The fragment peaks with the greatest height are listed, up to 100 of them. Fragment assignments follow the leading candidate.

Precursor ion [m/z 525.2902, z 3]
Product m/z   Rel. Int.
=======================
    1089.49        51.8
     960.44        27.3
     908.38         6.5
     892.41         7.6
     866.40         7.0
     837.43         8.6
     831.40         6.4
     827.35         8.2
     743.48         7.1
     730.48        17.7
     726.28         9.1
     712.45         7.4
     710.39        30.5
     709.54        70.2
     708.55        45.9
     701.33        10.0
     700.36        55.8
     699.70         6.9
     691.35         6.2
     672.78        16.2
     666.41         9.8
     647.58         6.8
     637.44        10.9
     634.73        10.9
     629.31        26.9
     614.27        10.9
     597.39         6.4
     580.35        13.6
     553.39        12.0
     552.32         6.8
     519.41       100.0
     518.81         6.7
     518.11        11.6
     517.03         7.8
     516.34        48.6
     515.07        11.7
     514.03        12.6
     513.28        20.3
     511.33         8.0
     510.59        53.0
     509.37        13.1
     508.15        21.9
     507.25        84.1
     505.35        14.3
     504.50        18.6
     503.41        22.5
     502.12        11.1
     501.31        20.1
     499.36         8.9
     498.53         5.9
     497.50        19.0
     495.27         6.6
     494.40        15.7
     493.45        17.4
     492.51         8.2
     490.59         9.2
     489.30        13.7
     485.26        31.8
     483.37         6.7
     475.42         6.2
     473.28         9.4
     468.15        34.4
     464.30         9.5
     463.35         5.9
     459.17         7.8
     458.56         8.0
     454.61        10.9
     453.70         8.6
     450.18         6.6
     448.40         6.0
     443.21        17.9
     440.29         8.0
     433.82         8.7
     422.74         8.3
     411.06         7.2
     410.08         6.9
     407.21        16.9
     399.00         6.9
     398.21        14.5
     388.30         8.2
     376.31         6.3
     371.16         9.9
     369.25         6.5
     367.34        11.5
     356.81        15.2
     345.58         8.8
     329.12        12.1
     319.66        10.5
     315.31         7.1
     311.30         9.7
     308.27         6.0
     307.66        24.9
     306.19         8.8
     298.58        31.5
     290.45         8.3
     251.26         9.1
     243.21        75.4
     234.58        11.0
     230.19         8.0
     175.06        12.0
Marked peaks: {"175.06": "y1", "485.26": "y4", "243.21": "y4^2", "614.27": "y5", "307.66": "y5^2", "743.48": "y6", "422.74": "y7^2", "637.44": "y11^2", "501.31": "b3", "629.31": "b4", "730.48": "b5", "831.40": "b6", "960.44": "b7", "1089.49": "b8", "700.36": "b11^2", "726.28": "y6-NH3", "827.35": "y7-NH3", "712.45": "b5-H2O", "407.21": "b6-H2O^2", "691.35": "b11-H2O^2", "371.16": "y3-NH3 or b2-NH3", "388.30": "y3 or b2", "473.28": "a3 or y8^2", "519.41": "precursor-H2O^3"}
Best match: (tmt)-ASLQTTEEPGRR
Estimated confidence: very strong, 99%
Lower-ranked matches: none close
Modifications: a TMT 6/10/11-plex tag on the N-terminus; Chemical formula: C62[13C]4H113N20[15N]O23; Bond coverage: 8 of 11; From protein: Melanocortin-2 receptor accessory protein (Mrap, Q9D159); Position in protein: 93-104

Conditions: Sampled organism(s): Mus musculus. The sample was digested using trypsin. Which instrument and fragmentation? LTQ Orbitrap Velos and CID. The fragment scans are low resolution (about ±0.5 m/z).